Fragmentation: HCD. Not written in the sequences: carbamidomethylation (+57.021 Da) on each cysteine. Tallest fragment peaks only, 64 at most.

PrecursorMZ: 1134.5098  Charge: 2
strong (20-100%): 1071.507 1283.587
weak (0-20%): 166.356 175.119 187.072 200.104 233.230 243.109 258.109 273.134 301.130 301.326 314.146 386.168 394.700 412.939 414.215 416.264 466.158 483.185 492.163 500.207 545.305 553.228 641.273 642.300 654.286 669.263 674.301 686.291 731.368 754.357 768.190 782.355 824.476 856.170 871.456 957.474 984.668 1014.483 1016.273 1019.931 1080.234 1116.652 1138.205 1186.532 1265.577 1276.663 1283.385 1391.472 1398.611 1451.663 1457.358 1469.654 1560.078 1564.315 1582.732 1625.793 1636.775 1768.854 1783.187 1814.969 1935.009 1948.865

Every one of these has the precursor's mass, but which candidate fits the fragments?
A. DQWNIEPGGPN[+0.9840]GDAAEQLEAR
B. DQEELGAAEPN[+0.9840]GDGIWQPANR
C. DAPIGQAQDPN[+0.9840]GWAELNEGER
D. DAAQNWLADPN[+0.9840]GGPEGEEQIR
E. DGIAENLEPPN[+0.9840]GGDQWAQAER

Answer: D
Per candidate, the matched b and y ions number 1 for A, 1 for B, 2 for C, 18 for D and 2 for E.

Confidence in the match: very strong, 99%
Fragment matches: y1 at 175.119 | y3 at 416.264 | y4 at 545.305 | y6 at 731.368 | y8 at 957.474 | y9 at 1014.483 | y10 at 1071.507 | y11 at 1186.532 | y12 at 1283.587 | y12 2+ at 642.300 | y13 at 1398.611 | y14 at 1469.654 | y15 at 1582.732 | b2 at 187.072 | b3 at 258.109 | b4 at 386.168 | b5 at 500.207 | b6 at 686.291 | y12-H2O at 1265.577 | b5-NH3 at 483.185 | b6-NH3 at 669.263 | b7-NH3 at 782.355 | AQ internal at 200.104 | QN internal at 243.109 | NW-CO internal at 273.134 | NW internal at 301.130 | AQN internal at 314.146 | NWL internal at 414.215 | PN[+0.9840]GGPE internal at 553.228